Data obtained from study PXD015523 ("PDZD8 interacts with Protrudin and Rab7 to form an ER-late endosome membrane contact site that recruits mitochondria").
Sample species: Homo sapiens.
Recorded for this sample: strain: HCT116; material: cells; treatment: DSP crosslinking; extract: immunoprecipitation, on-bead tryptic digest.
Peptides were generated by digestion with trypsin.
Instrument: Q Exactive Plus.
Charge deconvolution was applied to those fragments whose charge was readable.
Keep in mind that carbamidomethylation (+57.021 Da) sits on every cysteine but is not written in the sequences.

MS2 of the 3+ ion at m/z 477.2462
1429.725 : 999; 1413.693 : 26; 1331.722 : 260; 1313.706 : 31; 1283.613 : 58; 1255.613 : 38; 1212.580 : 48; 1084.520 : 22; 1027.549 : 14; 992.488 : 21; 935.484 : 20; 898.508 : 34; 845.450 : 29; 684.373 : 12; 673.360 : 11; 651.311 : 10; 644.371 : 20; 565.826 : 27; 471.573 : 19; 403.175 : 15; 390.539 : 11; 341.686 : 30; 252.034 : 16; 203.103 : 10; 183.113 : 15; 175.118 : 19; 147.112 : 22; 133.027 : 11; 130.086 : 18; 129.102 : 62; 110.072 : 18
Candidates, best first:
- RMDEPVRAEQAK: fairly high, 90%
Elemental formula: C58H100N20O20S
Monoisotopic mass: 1428.7143 Da
Protein match: LLGL scribble cell polarity complex component 2 (LLGL2, Q6P1M3)
Residues: 755-766
Labelled peaks:
  1429.725 prec
  129.102 y(1)-18
  1283.613 b(11)
  1212.580 b(10)
  1255.613 y(11)-18
  898.508 y(8)
  1084.520 b(9)
  147.112 y(1)
  471.573 prec-17^3+
  130.086 y(1)-17
  403.175 b(3)
  1027.549 y(9)
  684.373 y(6)-18